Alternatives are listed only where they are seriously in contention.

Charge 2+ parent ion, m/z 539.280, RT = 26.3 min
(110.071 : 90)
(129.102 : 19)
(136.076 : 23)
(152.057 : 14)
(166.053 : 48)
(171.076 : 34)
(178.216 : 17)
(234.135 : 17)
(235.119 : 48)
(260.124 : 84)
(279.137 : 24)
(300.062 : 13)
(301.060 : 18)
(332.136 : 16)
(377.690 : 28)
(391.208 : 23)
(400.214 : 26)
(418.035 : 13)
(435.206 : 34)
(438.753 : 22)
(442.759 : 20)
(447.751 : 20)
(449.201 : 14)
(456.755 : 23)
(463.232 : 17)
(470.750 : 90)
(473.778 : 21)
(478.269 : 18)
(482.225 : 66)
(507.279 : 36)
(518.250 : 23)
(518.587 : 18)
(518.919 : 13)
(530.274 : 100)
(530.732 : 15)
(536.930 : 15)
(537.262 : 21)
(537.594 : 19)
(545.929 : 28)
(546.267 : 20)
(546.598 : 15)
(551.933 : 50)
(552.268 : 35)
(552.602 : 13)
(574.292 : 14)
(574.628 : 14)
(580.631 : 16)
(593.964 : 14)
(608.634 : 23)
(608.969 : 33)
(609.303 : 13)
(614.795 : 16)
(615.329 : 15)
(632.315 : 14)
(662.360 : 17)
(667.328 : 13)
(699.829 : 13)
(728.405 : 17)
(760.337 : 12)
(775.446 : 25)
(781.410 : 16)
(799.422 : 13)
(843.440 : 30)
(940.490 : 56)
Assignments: 530.274 is parent-H2O 2+, 470.750 is y8 2+, 110.071 is imm. H, 940.490 is y8, 166.053 is y1, 235.119 is b2, 507.279 is parent-CH4SO 2+, 843.440 is y7, 400.214 is b7 2+, 279.137 is y2, 456.755 is b8 2+, 391.208 is b7-H2O 2+, 438.753 is y8-CH4SO 2+, 447.751 is b8-H2O 2+, 478.269 is y4, 463.232 is b4, 662.360 is internal PDIHKA, 332.136 is b3-H2O, 781.410 is b7-H2O, 615.329 is y5, 799.422 is b7
Possible identities:
1. HPDIHKAIM[+15.9949] [0.99]
Matched intensity: 44% | Cleavages seen: 6 of 8 | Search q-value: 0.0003 | Protein match: 24-hydroxycholesterol 7-alpha-hydroxylase (CYP39A1, Q9NYL5) | Residues: 292-300 | Precursor neutral mass: 1076.545 Da

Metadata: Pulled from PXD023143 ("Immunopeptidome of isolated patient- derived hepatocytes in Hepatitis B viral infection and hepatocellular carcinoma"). Taxon: Homo sapiens. Conditions of this sample: extract: HLA-I bound peptides (immunoprecipitation). Take into account that no protease digestion was applied to these peptides. For these measurements the instrument was Orbitrap Fusion Lumos and fragmentation was done by HCD.